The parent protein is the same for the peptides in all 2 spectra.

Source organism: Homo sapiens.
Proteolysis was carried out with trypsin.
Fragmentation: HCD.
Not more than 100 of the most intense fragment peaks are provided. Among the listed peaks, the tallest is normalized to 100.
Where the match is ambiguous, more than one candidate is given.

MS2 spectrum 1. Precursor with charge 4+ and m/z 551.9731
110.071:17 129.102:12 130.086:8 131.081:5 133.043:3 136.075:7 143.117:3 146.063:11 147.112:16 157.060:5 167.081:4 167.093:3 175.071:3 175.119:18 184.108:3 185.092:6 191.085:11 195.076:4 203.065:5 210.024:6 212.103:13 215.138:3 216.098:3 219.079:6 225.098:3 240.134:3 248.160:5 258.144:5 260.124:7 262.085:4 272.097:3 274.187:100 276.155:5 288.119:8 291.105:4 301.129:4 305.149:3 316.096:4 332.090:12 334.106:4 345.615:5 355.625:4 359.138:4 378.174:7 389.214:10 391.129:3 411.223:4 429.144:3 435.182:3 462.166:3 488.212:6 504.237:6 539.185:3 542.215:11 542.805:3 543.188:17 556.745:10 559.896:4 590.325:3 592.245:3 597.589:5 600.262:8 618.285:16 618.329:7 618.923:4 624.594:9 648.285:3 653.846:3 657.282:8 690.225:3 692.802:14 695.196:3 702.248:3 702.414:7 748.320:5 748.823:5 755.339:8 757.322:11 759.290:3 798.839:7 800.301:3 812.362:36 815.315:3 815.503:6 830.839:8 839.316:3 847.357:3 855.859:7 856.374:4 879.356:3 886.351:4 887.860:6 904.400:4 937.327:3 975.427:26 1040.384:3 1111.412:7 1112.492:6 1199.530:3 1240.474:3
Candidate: MSDPNM(+15.99)EANSHYGHNDDVR 99%
Interpreted peaks: 110.07 [H immonium], 136.08 [Y immonium], 175.07 [internal SD-28], 175.12 [y(1)], 184.11 [internal PN-28], 191.09 [a(2)], 203.07 [internal SD], 212.10 [internal PN], 219.08 [b(2)], 225.10 [internal SH], 262.09 [internal NM(+15.99)], 274.19 [y(2)], 301.13 [y(5)-17^2+], 316.10 [b(3)-18], 334.11 [b(3)], 359.14 [internal PNM(+15.99)], 378.17 [y(6)^2+], 389.21 [y(3)], 391.13 [internal NM(+15.99)E], 462.17 [internal NM(+15.99)EA], 488.21 [y(8)^2+], 504.24 [y(4)], 556.75 [y(9)^2+], 592.25 [y(15)^3+], 600.26 [y(10)^2+], 618.29 [y(5)], 624.59 [y(16)^3+], 657.28 [y(11)^2+], 692.80 [y(12)^2+], 748.32 [y(13)-18^2+], 748.82 [y(13)-18^2+ 13C], 755.34 [y(6)], 757.32 [y(13)^2+], 798.84 [y(14)-64^2+], 812.36 [y(7)], 830.84 [y(14)^2+], 855.86 [y(15)-64^2+], 879.36 [y(15)-17^2+], 887.86 [y(15)^2+], 975.43 [y(8)], 1112.49 [y(9)]

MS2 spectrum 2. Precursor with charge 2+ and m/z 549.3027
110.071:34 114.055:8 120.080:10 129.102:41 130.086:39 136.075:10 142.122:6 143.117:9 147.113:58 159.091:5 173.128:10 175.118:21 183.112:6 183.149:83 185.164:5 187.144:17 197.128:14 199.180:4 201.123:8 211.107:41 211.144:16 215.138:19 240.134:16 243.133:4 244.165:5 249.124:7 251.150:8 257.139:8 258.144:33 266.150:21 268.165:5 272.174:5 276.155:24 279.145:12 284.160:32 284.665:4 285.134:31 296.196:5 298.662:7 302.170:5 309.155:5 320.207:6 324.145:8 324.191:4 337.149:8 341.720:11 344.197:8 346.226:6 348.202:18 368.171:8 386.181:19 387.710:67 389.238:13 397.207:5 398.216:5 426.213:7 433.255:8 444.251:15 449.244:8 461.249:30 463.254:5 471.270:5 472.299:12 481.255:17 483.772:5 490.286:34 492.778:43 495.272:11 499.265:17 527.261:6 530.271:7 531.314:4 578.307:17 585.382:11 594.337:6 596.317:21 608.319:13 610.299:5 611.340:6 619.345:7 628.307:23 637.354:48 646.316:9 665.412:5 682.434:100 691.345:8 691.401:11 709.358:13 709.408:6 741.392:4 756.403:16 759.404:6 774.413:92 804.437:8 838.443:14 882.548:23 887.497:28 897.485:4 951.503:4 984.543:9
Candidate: (+42.01)-APIHFTIEK 99%
Interpreted peaks: 110.07 [H immonium], 114.06 [b(1)], 120.08 [F immonium], 129.10 [y(1)-18], 130.09 [y(1)-17], 147.11 [y(1)], 183.11 [a(2)], 183.15 [internal PI-28], 187.14 [internal TI-28], 197.13 [internal TI-18], 211.11 [b(2)], 211.14 [internal PI], 215.14 [internal TI], 243.13 [internal IE], 249.12 [internal FT], 251.15 [internal IH], 257.14 [internal HF-28], 258.14 [y(2)-18], 276.16 [y(2)], 285.13 [internal HF], 296.20 [a(3)], 324.19 [b(3)], 348.20 [internal PIH], 368.17 [internal HFT-18], 386.18 [internal HFT], 387.71 [y(6)^2+], 389.24 [y(3)], 398.22 [internal IHF], 433.26 [a(4)], 444.25 [y(7)^2+], 461.25 [b(4)], 483.77 [y(8)-18^2+], 490.29 [y(4)], 492.78 [y(8)^2+], 495.27 [internal PIHF], 499.27 [internal IHFT], 596.32 [internal PIHFT], 608.32 [b(5)], 619.35 [y(5)-18], 637.35 [y(5)], 709.36 [b(6)], 756.40 [y(6)-18], 774.41 [y(6)], 804.44 [b(7)-18], 887.50 [y(7)], 984.54 [y(8)]

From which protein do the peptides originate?
Platelet endothelial cell adhesion molecule (PECAM1, P16284).

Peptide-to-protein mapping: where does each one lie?
APIHFTIEK (159-167), MSDPNMEANSHYGHNDDVR (652-670).

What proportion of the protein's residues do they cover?
Coverage by residue: 28 of 738 (4%).